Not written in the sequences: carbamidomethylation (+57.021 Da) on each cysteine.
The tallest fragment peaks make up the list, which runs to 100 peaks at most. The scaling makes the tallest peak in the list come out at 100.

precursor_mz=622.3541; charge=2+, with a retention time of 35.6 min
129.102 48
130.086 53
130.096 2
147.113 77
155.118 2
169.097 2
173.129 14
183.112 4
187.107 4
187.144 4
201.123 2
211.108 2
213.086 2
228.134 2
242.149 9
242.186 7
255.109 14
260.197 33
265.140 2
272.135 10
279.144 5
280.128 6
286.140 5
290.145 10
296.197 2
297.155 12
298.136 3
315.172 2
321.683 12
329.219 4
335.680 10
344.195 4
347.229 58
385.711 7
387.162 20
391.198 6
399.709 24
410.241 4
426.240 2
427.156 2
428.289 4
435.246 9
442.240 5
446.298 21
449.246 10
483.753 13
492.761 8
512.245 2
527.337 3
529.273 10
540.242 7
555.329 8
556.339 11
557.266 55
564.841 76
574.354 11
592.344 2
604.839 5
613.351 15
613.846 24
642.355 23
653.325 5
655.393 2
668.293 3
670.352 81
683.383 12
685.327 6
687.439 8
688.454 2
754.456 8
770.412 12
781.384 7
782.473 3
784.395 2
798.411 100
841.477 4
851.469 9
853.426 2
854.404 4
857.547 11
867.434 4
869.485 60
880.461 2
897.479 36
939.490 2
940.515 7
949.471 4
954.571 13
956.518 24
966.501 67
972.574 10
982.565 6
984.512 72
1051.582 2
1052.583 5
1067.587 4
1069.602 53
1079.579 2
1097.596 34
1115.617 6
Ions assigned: 798.411 -> b7 | 670.352 -> b6 | 147.113 -> y1 | 564.841 -> y10^2 | 984.512 -> b9 | 966.501 -> b9-H2O | 869.485 -> a8 | 347.229 -> y3 | 557.266 -> b5 | 130.086 -> y1-NH3 | 1069.602 -> a10 | 129.102 -> y1-H2O | 897.479 -> b8 | 1097.596 -> b10 | 260.197 -> y2 | 399.709 -> b7^2 | 956.518 -> a9 | 613.846 -> precursor-NH3^2 | 642.355 -> a6 | 446.298 -> y4 | 387.162 -> b3 | 613.351 -> precursor-H2O^2 | 173.129 -> int. SI-CO | 255.109 -> b2-NH3 | 483.753 -> b9-H2O^2 | 954.571 -> y9-H2O | 770.412 -> a7 | 574.354 -> y5 | 857.547 -> y8 | 972.574 -> y9 | 335.680 -> b6^2 | 449.246 -> b8^2 | 272.135 -> b2 | 529.273 -> a5 | 242.149 -> int. IQ | 492.761 -> b9^2 | 687.439 -> y6 | 242.186 -> y2-H2O | 781.384 -> b7-NH3 | 540.242 -> b5-NH3 | 391.198 -> b7-NH3^2 | 653.325 -> b6-NH3 | 442.240 -> int. RDGL | 286.140 -> int. DGL | 187.107 -> int. VS | 428.289 -> y4-H2O | 183.112 -> int. SI-H2O | 329.219 -> y3-H2O | 427.156 -> b4-NH3 | 1079.579 -> b10-H2O | 880.461 -> b8-NH3 | 169.097 -> int. VS-H2O | 228.134 -> int. QV | 201.123 -> int. SI
Best candidate: DRDGLIQVSIK 90%
Molecular formula: C53H94N16O18; Precursor error: +0.4 ppm; Backbone bonds with an ion: 9 of 10; Precursor neutral mass: 1242.694 Da; Residues whose order the peaks leave open: G4-L5

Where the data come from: Organism: Homo sapiens. Fragment ions were generated by HCD.